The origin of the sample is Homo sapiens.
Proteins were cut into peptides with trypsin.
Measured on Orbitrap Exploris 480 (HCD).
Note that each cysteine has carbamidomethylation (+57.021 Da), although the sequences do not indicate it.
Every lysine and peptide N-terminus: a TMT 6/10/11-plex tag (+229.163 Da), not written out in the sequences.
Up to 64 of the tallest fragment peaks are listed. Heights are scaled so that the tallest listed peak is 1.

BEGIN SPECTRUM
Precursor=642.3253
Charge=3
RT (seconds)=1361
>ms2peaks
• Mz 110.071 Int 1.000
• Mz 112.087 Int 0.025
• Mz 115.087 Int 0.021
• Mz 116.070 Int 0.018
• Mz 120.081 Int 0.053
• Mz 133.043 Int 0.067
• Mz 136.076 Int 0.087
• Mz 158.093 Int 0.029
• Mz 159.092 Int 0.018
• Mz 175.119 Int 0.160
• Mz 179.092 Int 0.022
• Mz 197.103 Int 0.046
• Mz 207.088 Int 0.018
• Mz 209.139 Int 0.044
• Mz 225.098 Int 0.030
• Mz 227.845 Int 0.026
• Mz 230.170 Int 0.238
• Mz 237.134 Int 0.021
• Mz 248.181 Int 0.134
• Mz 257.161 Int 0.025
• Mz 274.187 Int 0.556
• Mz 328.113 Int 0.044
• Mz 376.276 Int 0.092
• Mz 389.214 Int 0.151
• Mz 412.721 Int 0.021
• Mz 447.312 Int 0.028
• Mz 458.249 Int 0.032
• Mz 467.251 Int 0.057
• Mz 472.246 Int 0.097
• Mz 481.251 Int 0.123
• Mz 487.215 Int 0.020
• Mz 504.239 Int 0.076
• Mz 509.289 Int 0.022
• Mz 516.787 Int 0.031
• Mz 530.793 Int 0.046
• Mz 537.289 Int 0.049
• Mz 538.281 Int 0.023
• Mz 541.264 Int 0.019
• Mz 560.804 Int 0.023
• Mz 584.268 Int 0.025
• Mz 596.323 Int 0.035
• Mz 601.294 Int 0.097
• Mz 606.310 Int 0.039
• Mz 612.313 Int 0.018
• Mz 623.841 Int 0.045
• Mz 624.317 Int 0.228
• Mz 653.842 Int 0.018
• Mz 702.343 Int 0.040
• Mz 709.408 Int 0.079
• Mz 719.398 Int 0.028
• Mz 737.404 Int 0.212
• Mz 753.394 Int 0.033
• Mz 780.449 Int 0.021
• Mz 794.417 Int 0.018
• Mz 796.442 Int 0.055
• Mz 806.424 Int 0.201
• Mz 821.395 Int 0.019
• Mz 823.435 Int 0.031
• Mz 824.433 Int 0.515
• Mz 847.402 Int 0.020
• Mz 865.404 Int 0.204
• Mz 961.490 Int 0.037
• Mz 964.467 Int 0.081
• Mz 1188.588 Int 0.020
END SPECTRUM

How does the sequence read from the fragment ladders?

The neutral mass calculated from the precursor m/z 642.3253 and charge 3+ is 1923.954 Da.

From the C-terminus, the y series, with water plus one proton (19.018) as its origin:
y1 175.119: +156.101 = R
y2 274.187: +99.068 = V
y3 389.214: +115.027 = D
y4 504.239: +115.025 = a gap consistent with D
y5 601.294: +97.055 = P
y6 702.343: +101.049 = T
y7 865.404: +163.061 = Y
y8 964.467: +99.063 = V
Subtracting the last y ion from MH+: 960.49 = a gap, left open

b series from the N-terminal end, starting value H+ (1.007):
b 537.289: +536.282 = a gap, perhaps C(+57.02) + F, after taking off the terminal +229.16
b 624.317: +87.028 = S
b 737.404: +113.087 = L/I
b 824.433: +87.029 = S
b 961.490: +137.057 = H

Sequence with mass gaps: [536.282 Da]SLSHVYTP[115.025 Da]DVR. Leu and Ile weigh the same, so both are written L.

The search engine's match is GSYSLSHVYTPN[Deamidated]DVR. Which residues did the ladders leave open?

536.282 = [TMT6plex]-GSY (calculated 536.280)
115.025 = N[Deamidated] (calculated 115.027)
The whole peptide comes to 1923.953 Da, against 1923.954 measured.

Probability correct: 99%
Annotated peaks:
* 110.071 = imm. H
* 112.087 = imm. R-NH3
* 136.076 = imm. Y
* 158.093 = y1-NH3
* 175.119 = y1
* 197.103 = int SH-CO
* 207.088 = int SH-H2O
* 209.139 = int HV-CO
* 225.098 = int SH
* 230.170 = whole tag
* 237.134 = int HV
* 257.161 = y2-NH3
* 274.187 = y2
* 328.113 = int PN[Deamidated]D
* 389.214 = y3
* 472.246 = b7-H2O^2
* 481.251 = b7^2
* 487.215 = y4-NH3
* 504.239 = y4
* 509.289 = a3
* 537.289 = b3
* 584.268 = y5-NH3
* 596.323 = a4
* 601.294 = y5
* 606.310 = b4-H2O
* 612.313 = b9^2
* 624.317 = b4
* 653.842 = b10-H2O^2
* 702.343 = y6
* 709.408 = a5
* 719.398 = b5-H2O
* 737.404 = b5
* 796.442 = a6
* 806.424 = b6-H2O
* 824.433 = b6
* 847.402 = y7-H2O
* 865.404 = y7
* 961.490 = b7
* 964.467 = y8